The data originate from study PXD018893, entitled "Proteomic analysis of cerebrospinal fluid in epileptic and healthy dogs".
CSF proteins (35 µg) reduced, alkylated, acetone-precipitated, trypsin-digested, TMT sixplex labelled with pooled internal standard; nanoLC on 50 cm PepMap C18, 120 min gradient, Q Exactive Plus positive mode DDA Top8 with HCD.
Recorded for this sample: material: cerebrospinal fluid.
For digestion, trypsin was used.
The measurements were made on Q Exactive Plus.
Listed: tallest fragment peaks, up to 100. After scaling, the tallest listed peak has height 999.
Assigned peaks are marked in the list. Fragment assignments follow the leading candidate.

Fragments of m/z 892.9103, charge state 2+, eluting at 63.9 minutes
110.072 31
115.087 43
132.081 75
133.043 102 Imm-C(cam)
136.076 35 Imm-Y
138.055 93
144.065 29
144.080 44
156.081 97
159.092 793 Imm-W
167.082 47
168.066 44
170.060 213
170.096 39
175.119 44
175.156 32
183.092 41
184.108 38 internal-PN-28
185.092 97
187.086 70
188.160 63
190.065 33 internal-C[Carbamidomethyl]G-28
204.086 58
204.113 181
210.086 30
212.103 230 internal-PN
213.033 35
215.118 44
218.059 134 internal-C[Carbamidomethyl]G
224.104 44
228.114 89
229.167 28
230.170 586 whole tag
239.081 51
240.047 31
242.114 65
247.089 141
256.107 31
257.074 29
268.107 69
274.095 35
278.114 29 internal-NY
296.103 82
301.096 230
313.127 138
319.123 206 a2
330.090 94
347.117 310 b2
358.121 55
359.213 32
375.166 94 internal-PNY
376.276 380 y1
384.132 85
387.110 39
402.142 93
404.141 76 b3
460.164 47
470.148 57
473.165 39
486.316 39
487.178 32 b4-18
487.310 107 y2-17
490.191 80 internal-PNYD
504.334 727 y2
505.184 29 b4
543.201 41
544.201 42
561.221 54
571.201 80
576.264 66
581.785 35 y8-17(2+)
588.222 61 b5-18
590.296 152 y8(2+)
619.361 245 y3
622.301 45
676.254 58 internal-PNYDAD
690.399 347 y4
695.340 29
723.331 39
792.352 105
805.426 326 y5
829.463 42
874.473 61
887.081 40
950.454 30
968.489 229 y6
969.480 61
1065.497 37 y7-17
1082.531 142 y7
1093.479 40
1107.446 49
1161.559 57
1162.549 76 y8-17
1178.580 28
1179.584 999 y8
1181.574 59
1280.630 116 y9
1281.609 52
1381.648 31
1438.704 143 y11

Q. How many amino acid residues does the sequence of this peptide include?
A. It contains 13 residues.

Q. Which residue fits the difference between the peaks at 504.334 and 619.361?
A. The observed gap, 115.027, agrees with the residue mass of aspartate (D), 115.027.

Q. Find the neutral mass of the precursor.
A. In daltons, 1783.806, from (m/z − 1.00728) × 2.

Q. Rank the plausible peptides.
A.
1) WC[Carbamidomethyl]GTTPNYDADQK[TMT6plex] [high]

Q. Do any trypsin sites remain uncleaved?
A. It has none.

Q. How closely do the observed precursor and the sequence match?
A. The theoretical m/z is 892.9092, which gives an error of +1.2 ppm.

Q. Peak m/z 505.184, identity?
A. m/z 505.184 corresponds to b4, i.e. the first 4 residues (WCGT), charge 1+.